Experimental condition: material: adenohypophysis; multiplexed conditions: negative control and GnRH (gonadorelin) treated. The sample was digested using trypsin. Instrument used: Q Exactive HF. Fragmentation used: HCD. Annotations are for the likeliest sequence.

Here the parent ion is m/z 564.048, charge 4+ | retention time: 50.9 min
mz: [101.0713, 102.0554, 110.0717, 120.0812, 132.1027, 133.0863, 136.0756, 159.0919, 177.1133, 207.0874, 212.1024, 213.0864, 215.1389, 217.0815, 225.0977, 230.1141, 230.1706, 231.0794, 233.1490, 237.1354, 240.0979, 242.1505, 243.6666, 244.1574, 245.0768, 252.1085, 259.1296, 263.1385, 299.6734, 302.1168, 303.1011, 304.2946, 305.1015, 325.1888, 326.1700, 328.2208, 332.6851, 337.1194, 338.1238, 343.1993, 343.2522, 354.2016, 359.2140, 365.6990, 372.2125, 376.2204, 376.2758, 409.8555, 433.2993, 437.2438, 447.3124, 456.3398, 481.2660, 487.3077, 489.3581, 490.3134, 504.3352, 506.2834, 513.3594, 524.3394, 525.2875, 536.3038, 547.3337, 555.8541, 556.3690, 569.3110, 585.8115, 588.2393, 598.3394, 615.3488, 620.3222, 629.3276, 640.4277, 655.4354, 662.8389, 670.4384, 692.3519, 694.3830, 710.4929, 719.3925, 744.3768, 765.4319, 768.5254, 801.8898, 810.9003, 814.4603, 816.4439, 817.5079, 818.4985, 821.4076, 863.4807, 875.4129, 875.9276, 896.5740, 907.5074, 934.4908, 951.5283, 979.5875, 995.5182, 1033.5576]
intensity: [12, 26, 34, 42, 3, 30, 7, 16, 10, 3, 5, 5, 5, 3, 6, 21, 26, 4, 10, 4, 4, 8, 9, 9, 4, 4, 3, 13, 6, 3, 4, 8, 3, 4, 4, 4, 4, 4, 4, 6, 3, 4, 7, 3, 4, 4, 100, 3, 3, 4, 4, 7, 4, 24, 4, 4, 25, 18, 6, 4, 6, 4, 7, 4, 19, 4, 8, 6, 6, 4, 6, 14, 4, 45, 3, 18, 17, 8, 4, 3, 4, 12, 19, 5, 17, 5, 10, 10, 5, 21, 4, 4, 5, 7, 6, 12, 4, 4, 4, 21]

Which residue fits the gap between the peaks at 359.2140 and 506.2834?
The match is phenylalanine (F): gap 147.0694, residue mass 147.0684.

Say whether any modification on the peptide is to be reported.
Yes, it carries a TMT 6/10/11-plex tag on the N-terminus and a TMT 6/10/11-plex tag on K14.

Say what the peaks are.
y1 +K(+229.16) at 376.2758, y2 +Q at 504.3352, b1 +(+229.16)-E at 359.2140, b2 +F at 506.2834, b4 +WE at 821.4076, b5 +I at 934.4908, b6 +V at 1033.5576, b7^2 +H at 585.8115, b8^2 +S at 629.3276, b11^2 +FTD at 810.9003, b12^2 +E at 875.4129, y2-NH3 at 487.3077, y2-NH3^2 at 244.1574, y4-H2O^2 at 365.6990, b8-H2O^2 at 620.3222, b10-H2O^2 at 744.3768, b11-H2O^2 at 801.8898, int HS-H2O at 207.0874, int TD at 217.0815, int HS at 225.0977, int VH at 237.1354, int DE at 245.0768, imm Q at 101.0713, imm E at 102.0554, imm H at 110.0717, imm F at 120.0812, imm W at 159.0919, whole tag at 230.1706

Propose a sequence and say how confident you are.
(+229.16)-EFWEIVHSFTDEQK(+229.16)
Confidence: confident, 99%
Competing matches: none

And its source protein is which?
Ubiquitin-protein ligase E3A (Ube3a, A0ABK0L068), residues 782 to 795; number of other genes with the same peptide: 1.

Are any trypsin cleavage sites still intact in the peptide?
No, none.

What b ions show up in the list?
b1, b2, b4, b5, b6, b7, b8, b11 and b12.

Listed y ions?
y1 and y2.